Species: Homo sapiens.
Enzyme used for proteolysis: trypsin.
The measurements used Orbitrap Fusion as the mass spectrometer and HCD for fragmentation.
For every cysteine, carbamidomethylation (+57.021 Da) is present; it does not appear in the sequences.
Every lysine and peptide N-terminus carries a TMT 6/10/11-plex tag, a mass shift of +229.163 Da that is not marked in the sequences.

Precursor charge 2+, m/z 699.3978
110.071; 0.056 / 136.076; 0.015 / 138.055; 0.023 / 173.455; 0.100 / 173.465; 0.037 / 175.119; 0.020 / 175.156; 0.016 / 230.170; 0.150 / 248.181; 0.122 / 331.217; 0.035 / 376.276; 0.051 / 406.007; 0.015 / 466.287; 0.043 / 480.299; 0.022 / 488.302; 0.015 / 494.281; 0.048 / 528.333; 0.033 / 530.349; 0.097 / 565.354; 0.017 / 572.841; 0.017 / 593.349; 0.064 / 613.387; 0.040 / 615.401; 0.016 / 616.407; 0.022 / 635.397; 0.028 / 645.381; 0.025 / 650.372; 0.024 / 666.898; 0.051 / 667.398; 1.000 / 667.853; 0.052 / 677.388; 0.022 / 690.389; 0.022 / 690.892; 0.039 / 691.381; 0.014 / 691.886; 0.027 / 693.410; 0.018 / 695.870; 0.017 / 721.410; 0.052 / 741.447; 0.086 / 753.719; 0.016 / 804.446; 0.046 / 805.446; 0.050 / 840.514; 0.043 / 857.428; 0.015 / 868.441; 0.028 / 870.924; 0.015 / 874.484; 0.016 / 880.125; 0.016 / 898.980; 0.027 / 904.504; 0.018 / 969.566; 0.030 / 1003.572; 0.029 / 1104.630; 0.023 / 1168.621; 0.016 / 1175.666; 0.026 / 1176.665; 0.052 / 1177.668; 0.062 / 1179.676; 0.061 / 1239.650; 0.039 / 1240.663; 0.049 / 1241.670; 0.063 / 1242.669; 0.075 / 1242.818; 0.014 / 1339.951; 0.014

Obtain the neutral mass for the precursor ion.
1396.781 Da, found by subtracting 1.00728 from the m/z and multiplying the difference by 2.

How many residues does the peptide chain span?
9 residues in total.

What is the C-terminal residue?
K, that is, lysine.

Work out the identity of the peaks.
667.398 p-CH4SO 2+
230.170 whole tag
530.349 y3
741.447 y6-CH4SO
593.349 b3
721.410 b5
376.276 y1
805.446 y6
494.281 b2
804.446 b6-CH4SO
466.287 a2
840.514 y7-CH4SO
613.387 y4-CH4SO
331.217 b1
1003.572 y8-CH4SO
868.441 b6
650.372 b4
690.389 p-H2O 2+
677.388 y4
693.410 a5
904.504 y7
565.354 a3
136.076 immonium Y

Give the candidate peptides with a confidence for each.
TYVGAM(ox)PGK
Conf.: 0.99

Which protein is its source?
Lon protease homolog, mitochondrial (LONP1, P36776), residues 564 to 572.

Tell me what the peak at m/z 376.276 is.
m/z 376.276 is y1: the last residue (K), charge 1+.